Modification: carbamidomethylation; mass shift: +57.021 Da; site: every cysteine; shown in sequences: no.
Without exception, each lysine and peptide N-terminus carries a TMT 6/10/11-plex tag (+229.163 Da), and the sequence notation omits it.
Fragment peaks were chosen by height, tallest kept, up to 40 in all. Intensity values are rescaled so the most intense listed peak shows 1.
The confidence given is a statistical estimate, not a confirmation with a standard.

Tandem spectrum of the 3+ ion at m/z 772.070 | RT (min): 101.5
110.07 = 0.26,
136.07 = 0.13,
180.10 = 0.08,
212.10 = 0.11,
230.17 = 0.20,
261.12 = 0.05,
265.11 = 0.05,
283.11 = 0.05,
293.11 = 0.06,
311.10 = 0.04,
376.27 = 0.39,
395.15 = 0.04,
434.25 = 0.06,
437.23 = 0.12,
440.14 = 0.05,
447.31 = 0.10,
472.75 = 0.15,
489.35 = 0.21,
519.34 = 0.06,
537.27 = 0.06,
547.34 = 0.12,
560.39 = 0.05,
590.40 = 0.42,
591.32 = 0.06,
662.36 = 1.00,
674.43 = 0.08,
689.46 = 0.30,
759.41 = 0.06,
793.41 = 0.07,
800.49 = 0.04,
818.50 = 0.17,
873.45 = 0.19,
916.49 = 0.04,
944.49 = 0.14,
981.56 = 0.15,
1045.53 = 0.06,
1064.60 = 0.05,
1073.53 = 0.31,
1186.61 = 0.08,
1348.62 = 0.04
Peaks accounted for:
* 662.36 = b4+
* 590.40 = y3+
* 376.27 = y1+
* 1073.53 = b8+
* 689.46 = y4+
* 489.35 = y2+
* 230.17 = tag ion
* 873.45 = b6+
* 818.50 = y5+
* 981.56 = y6+
* 944.49 = b7+
* 136.07 = immonium Y
* 547.34 = b3+
* 212.10 = PN internal
* 1186.61 = b9+
* 759.41 = b5+
* 293.11 = YE internal
* 1045.53 = a8+
* 434.25 = b2+
* 519.34 = a3+
* 440.14 = M[Oxidation]YE internal
* 261.12 = LM[Oxidation] internal
* 1064.60 = y7-CH4SO+
* 265.11 = YE-CO internal
* 283.11 = M[Oxidation]Y-CO internal
* 916.49 = a7+
* 311.10 = M[Oxidation]Y internal
* 800.49 = y5-H2O+
First choice: FGIDPNAELM[Oxidation]YEVTLK
Assignment confidence: confident, 99%
Competing matches: none close
Chemical formula: C100[13C]8H170N20[15N]2O31S
Share of listed intensity explained: 80%
Bond coverage: 14 of 15
Protein: Peptidyl-prolyl cis-trans isomerase FKBP5 (Fkbp5, Q64378)
Neutral mass: 2313.188 Da
Order taken from the database: F1-G2

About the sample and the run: Sample: Mus musculus. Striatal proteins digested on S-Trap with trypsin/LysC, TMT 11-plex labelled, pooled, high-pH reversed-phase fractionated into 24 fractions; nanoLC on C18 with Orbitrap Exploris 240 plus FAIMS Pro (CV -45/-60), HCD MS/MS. Sample details: run type: fraction series; material: striatum; mixed conditions: vehicle + L-dopa and sitagliptin + L-dopa; fraction: fraction 03. The peptides come from proteins digested with trypsin. Mass spectrometer Orbitrap Exploris 240, fragmentation HCD.